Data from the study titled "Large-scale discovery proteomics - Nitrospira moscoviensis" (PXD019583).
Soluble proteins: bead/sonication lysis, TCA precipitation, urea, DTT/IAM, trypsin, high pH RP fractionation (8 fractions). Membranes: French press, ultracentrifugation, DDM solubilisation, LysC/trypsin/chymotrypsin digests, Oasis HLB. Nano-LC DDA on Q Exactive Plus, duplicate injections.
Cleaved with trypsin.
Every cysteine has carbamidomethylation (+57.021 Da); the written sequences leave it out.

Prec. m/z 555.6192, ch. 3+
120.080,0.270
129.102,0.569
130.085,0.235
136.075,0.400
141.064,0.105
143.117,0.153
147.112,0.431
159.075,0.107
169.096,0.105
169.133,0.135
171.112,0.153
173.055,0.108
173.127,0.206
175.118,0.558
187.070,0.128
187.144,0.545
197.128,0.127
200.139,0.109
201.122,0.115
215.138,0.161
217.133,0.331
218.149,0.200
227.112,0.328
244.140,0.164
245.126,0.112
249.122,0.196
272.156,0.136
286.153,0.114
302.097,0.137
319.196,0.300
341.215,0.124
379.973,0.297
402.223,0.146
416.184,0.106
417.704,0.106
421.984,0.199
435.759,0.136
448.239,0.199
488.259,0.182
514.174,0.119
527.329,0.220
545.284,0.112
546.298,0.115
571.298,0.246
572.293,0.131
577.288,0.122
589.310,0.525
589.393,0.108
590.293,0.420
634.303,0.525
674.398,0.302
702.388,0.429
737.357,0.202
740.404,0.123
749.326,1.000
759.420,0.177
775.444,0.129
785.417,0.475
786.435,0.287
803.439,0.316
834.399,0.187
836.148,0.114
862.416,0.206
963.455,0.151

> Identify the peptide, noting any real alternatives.
SRPFTLTIDGEETAK, 0.99

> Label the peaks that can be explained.
147.112 is y1 +K; 218.149 is y2 +A; 319.196 is y3 +T; 448.239 is y4 +E; 577.288 is y5 +E; 634.303 is y6 +G; 749.326 is y7 +D; 862.416 is y8 +I; 963.455 is y9 +T; 244.140 is b2 +SR; 488.259 is b4 +PF; 589.310 is b5 +T; 702.388 is b6 +L; 803.439 is b7 +T; 402.223 is b7 2+; 129.102 is y1-H2O; 130.085 is y1-NH3; 200.139 is y2-H2O; 201.122 is y2-NH3; 227.112 is b2-NH3; 571.298 is b5-H2O; 286.153 is b5-H2O 2+; 674.398 is a6; 775.444 is a7; 159.075 is internal GE-CO; 173.055 is internal DG; 187.070 is internal GE; 187.144 is internal TL-CO; 197.128 is internal TL-H2O; 215.138 is internal TL; 217.133 is internal PF-CO; 245.126 is internal PF; 249.122 is internal FT; 302.097 is internal DGE; 120.080 is immonium F

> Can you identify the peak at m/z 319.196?
For m/z 319.196, the assignment is y3: the last 3 residues (TAK), charge 1+.

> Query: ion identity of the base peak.
Peak m/z 749.326 -> y7: the last 7 residues (DGEETAK), charge 1+.

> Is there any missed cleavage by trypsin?
The peptide contains none.

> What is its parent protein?
Thioredoxin reductase (trxB, A0A0K2G8Z8), residues 87 to 101.